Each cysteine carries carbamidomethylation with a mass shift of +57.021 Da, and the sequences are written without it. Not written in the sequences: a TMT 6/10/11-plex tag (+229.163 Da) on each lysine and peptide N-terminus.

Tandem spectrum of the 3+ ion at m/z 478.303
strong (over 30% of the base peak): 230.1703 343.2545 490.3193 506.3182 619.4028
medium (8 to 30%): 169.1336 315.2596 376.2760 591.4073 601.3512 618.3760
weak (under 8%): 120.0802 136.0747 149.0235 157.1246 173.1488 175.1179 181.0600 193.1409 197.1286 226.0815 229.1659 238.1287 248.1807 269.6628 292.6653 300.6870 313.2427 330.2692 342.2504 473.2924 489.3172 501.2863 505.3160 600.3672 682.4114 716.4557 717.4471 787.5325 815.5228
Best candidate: LYLPVQNK, 0.99
Modifications: only the fixed ones; Molecular formula: C62[13C]8H115N13[15N]2O16; Calculated monoisotopic mass: 1431.8855 Da; Share of listed intensity explained: 89%; Bonds covered: 7 of 7; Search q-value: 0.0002; Organism: Homo sapiens
Assignments:
* 619.4028 = b3
* 506.3182 = b2
* 230.1703 = tag ion
* 490.3193 = y2
* 343.2545 = b1
* 376.2760 = y1
* 618.3760 = y3
* 601.3512 = y3-NH3
* 591.4073 = a3
* 169.1336 = internal PV-CO
* 315.2596 = a1
* 473.2924 = y2-NH3
* 600.3672 = y3-H2O
* 717.4471 = y4
* 197.1286 = internal PV
* 815.5228 = b5
* 716.4557 = b4
* 136.0747 = imm(Y)
* 787.5325 = a5

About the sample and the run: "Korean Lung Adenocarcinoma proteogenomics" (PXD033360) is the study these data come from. Sample species: Homo sapiens. Sample details: material: lung tissue; clinical group: never-smoker lung adenocarcinoma without EGFR or ALK alteration; extract: tryptic peptides, high-pH reversed-phase fraction, global proteome; fraction: 3. Protease for the digest: trypsin. Tandem mass spectra were obtained on Q Exactive by means of HCD fragmentation.